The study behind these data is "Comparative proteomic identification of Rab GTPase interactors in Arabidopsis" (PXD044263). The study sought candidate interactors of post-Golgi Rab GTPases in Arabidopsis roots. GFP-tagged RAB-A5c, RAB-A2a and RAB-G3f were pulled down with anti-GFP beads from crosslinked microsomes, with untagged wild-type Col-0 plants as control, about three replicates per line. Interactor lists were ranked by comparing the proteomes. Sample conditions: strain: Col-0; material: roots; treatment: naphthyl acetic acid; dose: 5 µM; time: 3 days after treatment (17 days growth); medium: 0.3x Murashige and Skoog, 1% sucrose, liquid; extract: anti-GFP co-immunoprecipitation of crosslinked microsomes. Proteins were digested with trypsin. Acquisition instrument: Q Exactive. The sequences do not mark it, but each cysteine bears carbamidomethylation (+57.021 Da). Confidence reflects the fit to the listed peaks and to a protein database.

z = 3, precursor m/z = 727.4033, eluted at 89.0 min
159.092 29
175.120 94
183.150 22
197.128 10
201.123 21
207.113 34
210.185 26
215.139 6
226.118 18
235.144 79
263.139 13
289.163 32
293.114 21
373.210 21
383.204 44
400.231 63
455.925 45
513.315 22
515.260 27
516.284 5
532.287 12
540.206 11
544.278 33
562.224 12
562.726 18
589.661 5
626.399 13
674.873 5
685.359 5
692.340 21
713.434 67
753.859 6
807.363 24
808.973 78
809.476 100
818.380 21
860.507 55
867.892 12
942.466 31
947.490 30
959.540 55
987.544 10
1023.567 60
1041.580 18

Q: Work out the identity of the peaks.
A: {"y1": 175.12, "internal SL": 201.12, "internal PQ": 226.12, "a2": 235.14, "b2": 263.14, "y3-17": 383.20, "y3": 400.23, "y4": 513.32, "y5": 626.40, "y6": 713.43, "y13(2+)": 808.97, "y13(2+) M+1": 809.48, "y7": 860.51, "b8": 947.49, "y16(2+)": 959.54, "y8": 1023.57}

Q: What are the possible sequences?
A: VYSVDIRNPLYFSLLPQR
Est. probability: 99%

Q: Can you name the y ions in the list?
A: y1, y3, y4, y5, y6, y7, y8, y13 and y16.